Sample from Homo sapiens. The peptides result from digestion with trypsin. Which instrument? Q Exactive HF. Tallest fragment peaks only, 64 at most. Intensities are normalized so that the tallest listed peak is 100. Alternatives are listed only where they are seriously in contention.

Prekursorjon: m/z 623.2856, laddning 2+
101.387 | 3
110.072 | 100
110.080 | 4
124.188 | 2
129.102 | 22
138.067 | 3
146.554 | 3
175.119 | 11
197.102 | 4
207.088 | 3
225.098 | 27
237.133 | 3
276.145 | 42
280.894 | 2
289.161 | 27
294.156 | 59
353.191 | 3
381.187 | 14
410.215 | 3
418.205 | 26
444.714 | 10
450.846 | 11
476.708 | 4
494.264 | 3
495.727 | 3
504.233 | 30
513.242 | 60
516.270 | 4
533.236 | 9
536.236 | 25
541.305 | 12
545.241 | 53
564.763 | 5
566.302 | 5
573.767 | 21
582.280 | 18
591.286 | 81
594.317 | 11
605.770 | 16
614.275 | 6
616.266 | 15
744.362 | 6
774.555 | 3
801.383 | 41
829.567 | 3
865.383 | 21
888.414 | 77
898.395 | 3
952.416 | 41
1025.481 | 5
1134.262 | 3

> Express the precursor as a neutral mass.
By the relation M = (m/z − 1.00728) × 2, M is 1244.557 Da.

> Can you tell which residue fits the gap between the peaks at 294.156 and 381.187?
The gap comes to 87.031. The residue that fits is serine (S), residue mass 87.032.

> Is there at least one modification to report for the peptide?
Reportable modification: yes; oxidation on M7.

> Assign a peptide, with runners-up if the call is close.
GVHSGKM[Oxidation]DENR 99%

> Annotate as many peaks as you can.
175.119 y1+ +R | 289.161 y2+ +N | 418.205 y3+ +E | 533.236 y4+ +D | 865.383 y7+ +GKM[Oxidation] | 952.416 y8+ +S | 476.708 y8++ | 545.241 y9++ +H | 294.156 b3+ +GVH | 381.187 b4+ +S | 566.302 b6+ +GK | 536.236 b10++ | 616.266 y5-CH4SO+ | 744.362 y6-CH4SO+ | 801.383 y7-CH4SO+ | 888.414 y8-CH4SO+ | 444.714 y8-CH4SO++ | 1025.481 y9-CH4SO+ | 513.242 y9-CH4SO++ | 276.145 b3-H2O+ | 129.102 a2+ | 353.191 a4+ | 591.286 precursor-CH4SO++ | 614.275 precursor-H2O++ | 197.102 internal HS-CO | 207.088 internal HS-H2O | 225.098 internal HS | 237.133 internal VH | 410.215 internal HSGK | 110.072 imm H

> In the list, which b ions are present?
b3, b4, b6 and b10.

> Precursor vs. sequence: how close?
Theoretical m/z 623.2857; mass error -0.1 ppm.